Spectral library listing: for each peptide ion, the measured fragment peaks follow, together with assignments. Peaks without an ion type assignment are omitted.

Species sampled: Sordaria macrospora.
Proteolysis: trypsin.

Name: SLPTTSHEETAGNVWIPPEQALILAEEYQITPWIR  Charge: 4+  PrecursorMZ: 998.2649
2267.211 (100) "y19"
1424.664 (51) "b14"
571.335 (49) "y4"
672.382 (29) "y5"
1723.825 (23) "b16"
1325.599 (22) "b13"
1610.744 (22) "b15"
1134.119 (19) "y19++"
785.467 (17) "y6"
1076.589 (16) "y8"
1518.799 (13) "y12"
913.524 (13) "y7"
636.337 (13) "int PPEQAL"
1405.700 (12) "y11"
1334.681 (11) "y10"
1205.632 (9) "y9"
523.251 (7) "int PPEQA"
1631.880 (7) "y13"
452.213 (6) "int PPEQ"
1592.732 (5) "b15-H2O"
1706.803 (5) "b16-NH3"
1154.528 (5) "b11"
1406.639 (5) "b14-H2O"
1211.559 (4) "b12"
982.443 (4) "b9"
324.155 (3) "int PPE"
853.410 (2) "b8"
292.128 (2) "int YQ"
1593.713 (2) "b15-NH3"
1083.493 (2) "b10"
554.313 (2) "y4-NH3"
284.139 (2) "int PW"
1136.527 (2) "b11-H2O"
288.202 (2) "y2"
1816.004 (2) "y15"
474.281 (1) "y3"
896.500 (1) "y7-NH3"
1744.964 (1) "y14"
539.283 (1) "int PEQAL"
286.156 (1) "int VW"
2170.155 (1) "y18"
330.129 (1) "int AEE"
Conf.: confident

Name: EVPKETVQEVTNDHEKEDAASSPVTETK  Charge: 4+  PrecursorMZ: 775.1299
674.374 (100) "y6"
848.433 (65) "y8"
1958.871 (56) "y18"
761.399 (31) "y7"
919.460 (31) "y9"
248.160 (25) "y2"
229.118 (24) "b2"
226.154 (22) "int PK"
990.493 (22) "y10"
478.250 (21) "y4"
555.314 (14) "int PKETV"
911.460 (13) "b8"
683.366 (12) "int PKETVQ"
1313.599 (11) "y24-H2O++"
1105.520 (11) "y11"
337.689 (10) "y6++"
1234.564 (9) "y12"
456.239 (6) "b8++"
377.208 (5) "y3"
289.161 (5) "y5++"
577.316 (5) "y5"
Conf.: confident

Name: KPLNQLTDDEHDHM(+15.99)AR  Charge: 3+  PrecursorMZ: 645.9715
624.638 (100) "precursor-CH4SO+++"
530.250 (91) "y4"
466.252 (87) "y4-CH4SO"
799.337 (71) "y13++"
904.407 (59) "y15++"
1025.532 (58) "b9"
872.409 (48) "b15-H2O++"
1242.485 (44) "y10"
321.230 (44) "b3-H2O"
1355.569 (43) "y11"
513.709 (36) "y8++"
1178.483 (36) "y10-CH4SO"
767.340 (36) "y13-CH4SO++"
1154.584 (36) "b10"
447.188 (36) "y7-H2O++"
603.275 (34) "y15+++"
718.337 (31) "y6-CH4SO"
456.194 (29) "y7++"
226.155 (29) "b2"
910.491 (28) "b8"
855.875 (27) "y14++"
175.119 (27) "y1"
359.672 (27) "y6-CH4SO++"
391.671 (26) "y6++"
356.193 (24) "int LNQ"
325.186 (23) "int PLN"
329.193 (23) "y3-CH4SO"
847.375 (22) "y14-NH3++"
823.877 (22) "y14-CH4SO++"
703.829 (21) "b12++"
1141.425 (21) "y9"
782.340 (20) "y6"
393.189 (20) "y3"
733.800 (18) "y12-NH3++"
453.245 (17) "int PLNQ"
246.157 (17) "y2"
339.239 (16) "b3"
621.744 (16) "y10++"
424.195 (15) "y7-CH4SO++"
694.425 (15) "b6"
1008.480 (15) "b9-NH3"
481.707 (14) "y8-CH4SO++"
1026.388 (13) "y8"
1137.540 (11) "b10-NH3"
436.258 (10) "b4-NH3"
895.395 (9) "y15-H2O++"
1007.512 (7) "b9-H2O"
1224.452 (7) "y10-H2O"
911.373 (7) "y7"
497.165 (6) "int DDEH"
733.316 (6) "y12-H2O++"
209.129 (6) "b2-NH3"
566.331 (6) "int PLNQL"
Conf.: confident

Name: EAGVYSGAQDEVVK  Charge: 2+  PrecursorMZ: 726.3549
1095.535 (100) "y10"
932.467 (82) "y9"
845.436 (43) "y8"
258.108 (30) "b3"
129.102 (27) "y1-H2O"
136.076 (22) "Y immonium"
329.181 (22) "a4"
183.076 (20) "b2-H2O"
339.166 (20) "b4-H2O"
1251.621 (11) "y12"
357.176 (11) "b4"
201.087 (9) "b2"
173.092 (8) "a2"
717.378 (8) "y6"
147.113 (8) "y1"
246.181 (7) "y2"
788.414 (7) "y7"
474.296 (7) "y4"
240.098 (6) "b3-H2O"
1194.595 (6) "y11"
345.248 (5) "y3"
1077.514 (4) "y10-H2O"
251.103 (4) "int YS"
502.227 (4) "b5-H2O"
228.134 (3) "int AGV"
914.454 (3) "y9-H2O"
157.097 (2) "int GV"
102.054 (2) "a1"
223.108 (2) "int YS-CO"
472.200 (2) "int QDEV"
443.216 (1) "int DEVV"
320.162 (1) "int GVY"
Conf.: confident

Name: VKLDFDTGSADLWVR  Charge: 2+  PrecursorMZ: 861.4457
1494.718 (100) "y13"
1381.633 (84) "y12"
1004.516 (67) "y9"
1266.610 (62) "y11"
1119.539 (61) "y10"
573.350 (40) "y4"
903.467 (35) "y8"
228.170 (28) "b2"
811.913 (28) "y14++"
341.255 (18) "b3"
456.281 (13) "b4"
846.443 (12) "y7"
175.119 (11) "y1"
323.244 (9) "b3-H2O"
759.419 (8) "y6"
1149.531 (7) "b11"
718.383 (7) "b6"
460.265 (7) "y3"
688.381 (6) "y5"
852.439 (6) "precursor-H2O++"
603.351 (5) "b5"
357.215 (5) "int KLD"
1101.523 (4) "y10-H2O"
1363.613 (4) "y12-H2O"
504.284 (4) "int KLDF"
274.187 (4) "y2"
819.426 (4) "b7"
120.078 (3) "F immonium"
229.119 (3) "int LD"
491.212 (3) "int LDFD"
1248.587 (2) "y11-H2O"
575.352 (2) "a5"
986.506 (2) "y9-H2O"
211.144 (2) "b2-NH3"
376.188 (1) "int LDF"
802.904 (1) "y14-H2O++"
1262.618 (1) "b12"
738.858 (1) "y13-H2O++"
624.801 (1) "y11-H2O++"
747.861 (1) "y13++"
263.104 (1) "int DF"
201.123 (1) "int LD-CO"
242.186 (1) "int KL"
801.403 (1) "b7-H2O"
Conf.: confident